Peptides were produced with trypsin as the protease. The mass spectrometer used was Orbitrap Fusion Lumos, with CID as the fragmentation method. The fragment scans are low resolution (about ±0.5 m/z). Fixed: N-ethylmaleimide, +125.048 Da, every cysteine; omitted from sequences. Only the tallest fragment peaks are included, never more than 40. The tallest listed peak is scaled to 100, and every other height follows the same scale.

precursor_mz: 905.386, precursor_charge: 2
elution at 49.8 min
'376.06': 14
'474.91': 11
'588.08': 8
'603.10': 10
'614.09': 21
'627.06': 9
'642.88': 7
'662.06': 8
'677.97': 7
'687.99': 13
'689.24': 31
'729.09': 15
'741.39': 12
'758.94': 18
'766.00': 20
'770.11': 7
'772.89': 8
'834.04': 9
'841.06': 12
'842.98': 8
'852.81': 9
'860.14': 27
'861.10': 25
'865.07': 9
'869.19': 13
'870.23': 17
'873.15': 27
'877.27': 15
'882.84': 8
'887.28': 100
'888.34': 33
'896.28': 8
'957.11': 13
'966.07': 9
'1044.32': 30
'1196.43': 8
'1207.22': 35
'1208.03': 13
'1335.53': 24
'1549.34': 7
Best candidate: PYDVQYSDIDYM(ox)ER
ID confidence: confident
PTMs: oxidation on M12
Chemical formula: C79H112N18O29S
Bond coverage: 8 of 13
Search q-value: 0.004
Protein: Sucrase-isomaltase, intestinal (Mgam, A0A571BF69)
Protein's organism: Mus musculus
Measured neutral mass: 1808.757 Da
Termini: one end was not made by the enzyme
Order not fixed by the main ion series: P1-Y2, D8-I9, Y11-R14
Fragment ions: 376.06 is b3 | 474.91 is b4 | 603.10 is b5 | 614.09 is y4 | 729.09 is y5 | 766.00 is b6 | 896.28 is precursor-H2O 2+ | 957.11 is y7 | 1044.32 is y8 | 1196.43 is b10 | 1207.22 is y9 | 1208.03 is y9 iso1 | 1335.53 is y10 | 1549.34 is y12